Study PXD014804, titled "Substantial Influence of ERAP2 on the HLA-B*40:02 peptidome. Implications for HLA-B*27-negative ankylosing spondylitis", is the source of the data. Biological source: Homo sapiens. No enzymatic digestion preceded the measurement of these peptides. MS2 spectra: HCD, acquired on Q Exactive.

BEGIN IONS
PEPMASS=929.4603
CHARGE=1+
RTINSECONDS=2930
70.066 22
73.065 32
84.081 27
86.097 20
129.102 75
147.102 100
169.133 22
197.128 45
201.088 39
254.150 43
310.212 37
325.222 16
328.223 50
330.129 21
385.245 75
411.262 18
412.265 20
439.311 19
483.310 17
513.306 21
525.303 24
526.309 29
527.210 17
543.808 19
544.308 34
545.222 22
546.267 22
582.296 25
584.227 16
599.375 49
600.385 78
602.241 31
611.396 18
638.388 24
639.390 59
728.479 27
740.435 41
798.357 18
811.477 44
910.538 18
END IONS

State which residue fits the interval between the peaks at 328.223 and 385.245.
The residue matching the gap of 57.022 is glycine (G), residue mass 57.021.

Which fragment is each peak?
y3 +PVL 328.22; y4 +G 385.25; y5 +Q 513.31; b2 +AE 201.09; b3 +E 330.13; b5 +SQ 545.22; b6 +G 602.24; b8 +PV 798.36; y3-H2O 310.21; b5-H2O 527.21; b6-H2O 584.23; int(GPV) 254.15; imm. P 70.07; imm. L/I 86.10

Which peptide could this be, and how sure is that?
AEESQGPVL
How sure: almost certain, 99%

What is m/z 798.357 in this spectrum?
The peak at m/z 798.357 is the ion b8, which here means the first 8 residues (AEESQGPV), charge 1+.

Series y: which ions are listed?
y3, y4 and y5.

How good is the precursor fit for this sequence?
Calc. m/z 929.4575, error +3.1 ppm.